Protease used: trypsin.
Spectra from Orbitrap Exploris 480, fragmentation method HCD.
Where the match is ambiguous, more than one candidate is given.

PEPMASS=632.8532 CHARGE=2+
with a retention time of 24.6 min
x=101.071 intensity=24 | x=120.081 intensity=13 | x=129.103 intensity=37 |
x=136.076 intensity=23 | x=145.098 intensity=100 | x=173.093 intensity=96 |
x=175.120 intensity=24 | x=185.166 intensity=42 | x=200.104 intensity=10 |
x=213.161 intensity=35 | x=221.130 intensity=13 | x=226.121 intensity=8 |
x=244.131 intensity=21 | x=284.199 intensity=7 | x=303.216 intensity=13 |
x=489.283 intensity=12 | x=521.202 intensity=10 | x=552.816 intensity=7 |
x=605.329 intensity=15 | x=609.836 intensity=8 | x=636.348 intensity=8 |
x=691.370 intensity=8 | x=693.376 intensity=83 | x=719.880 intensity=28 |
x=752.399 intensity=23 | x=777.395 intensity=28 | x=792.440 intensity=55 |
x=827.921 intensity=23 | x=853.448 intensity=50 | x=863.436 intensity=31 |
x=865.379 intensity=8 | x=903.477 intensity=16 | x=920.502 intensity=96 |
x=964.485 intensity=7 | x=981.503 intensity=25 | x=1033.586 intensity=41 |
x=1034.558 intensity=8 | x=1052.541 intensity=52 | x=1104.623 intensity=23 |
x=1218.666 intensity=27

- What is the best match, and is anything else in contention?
  1. VLAQTFTSLER	99%

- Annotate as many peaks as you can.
  101.071 imm(Q); 120.081 imm(F); 175.120 y1; 185.166 a2; 213.161 b2; 284.199 b3; 605.329 y5; 752.399 y6; 853.448 y7; 964.485 y8-NH3; 981.503 y8; 1052.541 y9
Apparently also in the isolation window: TAATDGYNAIQVGFGEKR [z=3] - 173.093 b2; 244.131 b3; 303.216 y2; 489.283 y4; 636.348 y5; 693.376 y6; 792.440 y7; 865.379 b9; 920.502 y8; 1033.586 y9; 1104.623 y10; 1218.666 y11